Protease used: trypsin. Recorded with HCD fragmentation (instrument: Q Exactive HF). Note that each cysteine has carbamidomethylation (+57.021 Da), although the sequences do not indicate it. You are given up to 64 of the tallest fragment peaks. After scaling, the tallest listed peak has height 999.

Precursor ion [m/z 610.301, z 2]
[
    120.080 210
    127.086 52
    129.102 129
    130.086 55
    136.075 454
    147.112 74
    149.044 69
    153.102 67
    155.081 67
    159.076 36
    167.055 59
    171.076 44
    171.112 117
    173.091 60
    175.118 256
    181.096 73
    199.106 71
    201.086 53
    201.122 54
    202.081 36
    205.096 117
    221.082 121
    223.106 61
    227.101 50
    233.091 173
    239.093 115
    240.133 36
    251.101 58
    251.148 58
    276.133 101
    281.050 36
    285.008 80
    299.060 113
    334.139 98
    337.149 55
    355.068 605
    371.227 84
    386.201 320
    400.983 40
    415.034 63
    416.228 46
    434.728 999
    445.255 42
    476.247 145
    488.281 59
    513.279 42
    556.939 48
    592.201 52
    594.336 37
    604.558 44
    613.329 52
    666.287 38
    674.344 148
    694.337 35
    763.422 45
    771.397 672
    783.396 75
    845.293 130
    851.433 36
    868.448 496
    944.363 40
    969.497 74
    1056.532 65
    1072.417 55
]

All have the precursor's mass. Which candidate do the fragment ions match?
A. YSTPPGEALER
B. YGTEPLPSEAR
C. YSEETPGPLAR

(A)

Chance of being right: 0.99
Peaks accounted for: 434.728 y8++, 771.397 y7, 868.448 y8, 136.075 imm Y, 386.201 y7++, 175.118 y1, 233.091 b2-H2O, 674.344 y6, 476.247 y9-H2O++, 171.112 int(TP-CO), 334.139 b3-H2O, 969.497 y9, 181.096 int(TP-H2O), 199.106 int(TP), 155.081 int(PG), 1056.532 y10, 223.106 a2, 173.091 int(EA-CO), 488.281 y4, 251.101 b2, 201.086 int(EA), 127.086 int(PG-CO)